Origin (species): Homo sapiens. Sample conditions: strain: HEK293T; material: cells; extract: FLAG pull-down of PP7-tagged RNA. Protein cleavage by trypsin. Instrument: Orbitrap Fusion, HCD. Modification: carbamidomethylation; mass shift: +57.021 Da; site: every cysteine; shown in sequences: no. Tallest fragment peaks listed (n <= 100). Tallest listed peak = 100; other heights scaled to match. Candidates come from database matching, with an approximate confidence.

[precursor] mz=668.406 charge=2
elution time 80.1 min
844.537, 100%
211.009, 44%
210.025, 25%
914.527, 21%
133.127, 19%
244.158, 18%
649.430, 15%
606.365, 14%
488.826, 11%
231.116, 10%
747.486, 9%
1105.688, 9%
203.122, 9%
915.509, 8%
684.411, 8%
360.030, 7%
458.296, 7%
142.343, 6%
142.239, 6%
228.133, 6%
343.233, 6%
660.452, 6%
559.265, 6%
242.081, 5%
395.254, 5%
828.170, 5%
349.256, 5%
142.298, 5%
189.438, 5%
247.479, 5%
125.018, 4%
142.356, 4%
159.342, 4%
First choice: VMEK[Label:2H(4)]PSPLLVGR[Label:13C(6)]
Probability correct: 85%
Mods: a SILAC label on K4 and a heavy SILAC label on R12 | Elemental formula: C53[13C]6H100[2H]4N16O16S | Calculated mass: 1334.7989 Da | Bond coverage: 5 of 11 | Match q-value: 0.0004 | Measured neutral mass: 1334.797 Da
Marked peaks: 844.537 = y8 | 488.826 = y9^2 | 231.116 = b2 | 747.486 = y7 | 1105.688 = y10 | 203.122 = a2 | 660.452 = y6